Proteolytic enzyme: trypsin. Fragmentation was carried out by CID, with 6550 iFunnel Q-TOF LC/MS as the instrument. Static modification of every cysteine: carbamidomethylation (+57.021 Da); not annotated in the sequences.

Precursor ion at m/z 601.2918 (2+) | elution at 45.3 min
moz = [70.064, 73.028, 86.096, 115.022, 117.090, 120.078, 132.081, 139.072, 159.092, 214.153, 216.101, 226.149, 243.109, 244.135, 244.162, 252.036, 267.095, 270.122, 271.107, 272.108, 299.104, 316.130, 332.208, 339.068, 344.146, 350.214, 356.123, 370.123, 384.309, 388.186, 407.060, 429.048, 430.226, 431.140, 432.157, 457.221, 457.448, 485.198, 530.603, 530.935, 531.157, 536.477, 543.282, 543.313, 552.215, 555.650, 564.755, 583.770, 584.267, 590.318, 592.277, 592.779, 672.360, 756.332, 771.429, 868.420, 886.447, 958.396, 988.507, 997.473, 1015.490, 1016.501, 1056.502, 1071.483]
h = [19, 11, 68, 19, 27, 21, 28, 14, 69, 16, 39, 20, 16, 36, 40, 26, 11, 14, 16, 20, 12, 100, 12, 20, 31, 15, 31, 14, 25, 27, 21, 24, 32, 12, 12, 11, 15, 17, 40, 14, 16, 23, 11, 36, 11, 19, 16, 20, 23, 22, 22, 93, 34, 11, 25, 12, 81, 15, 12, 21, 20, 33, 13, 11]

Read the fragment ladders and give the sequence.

The precursor ion at m/z 601.2918 carries charge 2+, so its neutral mass is 1200.569 Da.

y ladder (C-terminus first), start = water + proton (19.018):
y2 244.162: +225.144 = possibly K + P
y 430.226: +186.064 = possibly W, or A + D, or E + G
y 543.313: +113.087 = L/I
y 672.360: +129.047 = E
y 771.429: +99.069 = V
y 886.447: +115.018 = D
y 1015.490: +129.043 = E
Delta mass, final y ion to intact peptide (MH+): 186.09 = W

Sequence with mass gaps: WEDVEL<gap 186.064><gap 225.144>. I and L are not distinguished.

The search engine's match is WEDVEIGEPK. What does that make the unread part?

186.064 Da is GE, whose residues add up to 186.064.
225.144 Da is PK, whose residues add up to 225.148.
Whole peptide: calculated 1200.566 Da, measured 1200.569.

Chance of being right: 99%
Explained peaks:
- y2, 244.16
- y4, 430.23
- y5, 543.31
- y6, 672.36
- y7, 771.43
- y8, 886.45
- y9, 1015.49
- b2, 316.13
- y9-H2O, 997.47
- prec-H2O 2+, 592.28
- prec-NH3 2+, 592.78
- internal EDV, 344.15
- imm(P), 70.06
- imm(L/I), 86.10
- imm(W), 159.09